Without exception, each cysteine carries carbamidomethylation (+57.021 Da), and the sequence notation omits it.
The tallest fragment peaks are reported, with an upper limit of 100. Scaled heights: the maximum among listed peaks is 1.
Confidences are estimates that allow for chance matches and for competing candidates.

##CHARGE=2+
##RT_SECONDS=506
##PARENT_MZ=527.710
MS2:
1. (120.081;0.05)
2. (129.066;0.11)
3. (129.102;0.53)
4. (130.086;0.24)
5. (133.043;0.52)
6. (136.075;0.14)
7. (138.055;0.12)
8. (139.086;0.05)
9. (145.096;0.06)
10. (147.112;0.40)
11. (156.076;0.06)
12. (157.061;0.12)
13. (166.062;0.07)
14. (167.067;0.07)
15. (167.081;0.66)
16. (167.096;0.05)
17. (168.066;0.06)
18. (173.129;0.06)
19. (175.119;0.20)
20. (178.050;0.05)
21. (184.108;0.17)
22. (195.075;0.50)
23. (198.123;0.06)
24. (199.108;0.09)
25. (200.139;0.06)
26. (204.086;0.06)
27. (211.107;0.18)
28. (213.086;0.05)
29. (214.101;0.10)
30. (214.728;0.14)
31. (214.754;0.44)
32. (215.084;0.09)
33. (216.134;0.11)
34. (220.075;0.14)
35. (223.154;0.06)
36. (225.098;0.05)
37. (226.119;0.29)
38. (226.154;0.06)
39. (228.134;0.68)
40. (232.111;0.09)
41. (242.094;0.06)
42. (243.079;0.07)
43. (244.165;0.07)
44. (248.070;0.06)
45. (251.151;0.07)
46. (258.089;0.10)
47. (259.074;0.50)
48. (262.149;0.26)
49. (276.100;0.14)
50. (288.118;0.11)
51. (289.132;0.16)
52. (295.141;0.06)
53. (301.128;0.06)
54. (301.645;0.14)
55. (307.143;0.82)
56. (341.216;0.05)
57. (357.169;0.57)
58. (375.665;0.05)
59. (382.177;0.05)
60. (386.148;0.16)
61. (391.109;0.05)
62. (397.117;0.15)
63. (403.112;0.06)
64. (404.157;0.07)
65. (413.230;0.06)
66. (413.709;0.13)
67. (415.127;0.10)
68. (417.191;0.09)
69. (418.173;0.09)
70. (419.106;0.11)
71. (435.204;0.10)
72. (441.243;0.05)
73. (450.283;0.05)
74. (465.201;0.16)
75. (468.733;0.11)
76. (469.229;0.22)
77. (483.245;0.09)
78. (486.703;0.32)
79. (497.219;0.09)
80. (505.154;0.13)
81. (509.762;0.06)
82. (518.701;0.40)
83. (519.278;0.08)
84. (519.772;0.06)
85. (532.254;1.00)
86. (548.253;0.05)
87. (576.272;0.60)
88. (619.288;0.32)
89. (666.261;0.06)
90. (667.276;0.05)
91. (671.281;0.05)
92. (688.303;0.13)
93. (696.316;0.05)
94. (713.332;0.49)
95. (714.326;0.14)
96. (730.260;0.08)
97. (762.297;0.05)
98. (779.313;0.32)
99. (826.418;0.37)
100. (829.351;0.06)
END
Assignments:
147.112	y1
307.143	y2
435.204	y3
532.254	y4
619.288	y5
779.313	y6
276.100	b2
129.102	y1-H2O
130.086	y1-NH3
289.132	y2-H2O
417.191	y3-H2O
418.173	y3-NH3
258.089	b2-H2O
259.074	b2-NH3
419.106	b3-NH3
505.154	b4-H2O
730.260	b6-H2O
518.701	prec-H2O++
386.148	internal PQC
133.043	immonium C(cam)
Top hit: QM(ox)CSPQCK 0.99
Modified residues: oxidation on M2; Formula: C39H67N13O15S3; Bonds covered: 6 of 7; Source protein: Prostate and testis expressed protein 4 (Pate4, Q09098); Location: 68-75; Organism: Mus musculus

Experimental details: The sample under study is from Mus musculus. Recorded for this sample: material: prostate tissue small extracellular vesicles; extract: ultracentrifugation with iodixanol density cushion. Proteins were proteolysed with trypsin. The spectra come from Q Exactive HF, and fragmentation was by HCD.